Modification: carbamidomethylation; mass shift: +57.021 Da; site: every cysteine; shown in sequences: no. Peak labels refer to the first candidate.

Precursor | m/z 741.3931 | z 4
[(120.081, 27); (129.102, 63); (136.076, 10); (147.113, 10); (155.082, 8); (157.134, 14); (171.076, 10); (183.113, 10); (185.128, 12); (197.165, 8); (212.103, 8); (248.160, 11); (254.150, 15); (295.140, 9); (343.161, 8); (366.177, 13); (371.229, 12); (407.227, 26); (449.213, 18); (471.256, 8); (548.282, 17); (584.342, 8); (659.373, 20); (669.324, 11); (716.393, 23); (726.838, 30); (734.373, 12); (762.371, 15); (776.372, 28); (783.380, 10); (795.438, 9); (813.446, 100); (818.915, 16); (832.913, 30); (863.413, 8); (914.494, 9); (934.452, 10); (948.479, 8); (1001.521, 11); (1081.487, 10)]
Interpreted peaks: 813.446 is y8 | 129.102 is y1-H2O | 832.913 is b15++ | 726.838 is b13++ | 776.372 is b14++ | 120.081 is F immonium | 407.227 is y8++ | 716.393 is y7 | 659.373 is y6 | 157.134 is int(IA-CO) | 366.177 is int(PGPN) | 734.373 is b6 | 371.229 is b3 | 185.128 is int(IA) | 669.324 is b12++ | 248.160 is y2 | 1001.521 is y10 | 147.113 is y1 | 1081.487 is b9 | 934.452 is b8 | 914.494 is y9 | 795.438 is y8-H2O | 863.413 is b7 | 155.082 is int(PG) | 343.161 is int(GADV) | 212.103 is int(PN)
Possible identities: {"KIETFDEAM[+15.9949]KGADVLIALSTPGPNTVTK": "99%"}
Formula: C130H216N32O44S; Monoisotopic mass: 2961.5369 Da; Explained intensity: 76%; Protein match: Malate dehydrogenase (TDE_2446, Q73JN6); Protein's organism: Treponema denticola

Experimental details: organism=Treponema denticola ATCC 35405. The proteins underwent trypsin digestion. Run on Q Exactive.